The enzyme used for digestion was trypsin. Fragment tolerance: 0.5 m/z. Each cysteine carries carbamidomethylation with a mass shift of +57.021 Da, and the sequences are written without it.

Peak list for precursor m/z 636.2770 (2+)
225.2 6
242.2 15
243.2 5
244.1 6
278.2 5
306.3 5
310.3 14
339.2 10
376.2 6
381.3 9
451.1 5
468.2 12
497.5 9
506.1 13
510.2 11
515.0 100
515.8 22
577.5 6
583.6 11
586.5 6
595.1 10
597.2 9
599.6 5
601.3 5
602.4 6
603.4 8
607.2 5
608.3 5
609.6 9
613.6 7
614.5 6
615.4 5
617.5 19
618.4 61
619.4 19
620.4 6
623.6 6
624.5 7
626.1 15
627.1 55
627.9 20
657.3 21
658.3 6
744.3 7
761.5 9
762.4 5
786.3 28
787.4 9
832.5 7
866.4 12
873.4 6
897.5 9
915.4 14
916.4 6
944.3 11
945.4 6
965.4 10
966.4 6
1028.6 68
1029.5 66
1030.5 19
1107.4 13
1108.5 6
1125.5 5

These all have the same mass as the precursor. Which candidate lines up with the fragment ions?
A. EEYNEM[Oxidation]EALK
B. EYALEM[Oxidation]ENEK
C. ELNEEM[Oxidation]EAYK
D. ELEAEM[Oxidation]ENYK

ELNEEM[Oxidation]EAYK, option C. The number of matched b and y ions is 2 for A, 1 for B, 12 for C and 6 for D.

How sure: very strong
Peak labels: y8++ (515.0) | parent-H2O++ (627.1) | y6 (786.3) | y5 (657.3) | y2 (310.3) | y7 (915.4) | b9-H2O (1107.4) | b4-H2O (468.2) | y4 (510.2) | b8-H2O (944.3) | b3-H2O (339.2) | y3 (381.3) | b5-H2O (597.2) | y6 isotope (787.4) | b6-H2O (744.3) | b2-H2O (225.2) | y7 isotope (916.4) | b7-H2O (873.4) | y5 isotope (658.3) | b2 (243.2)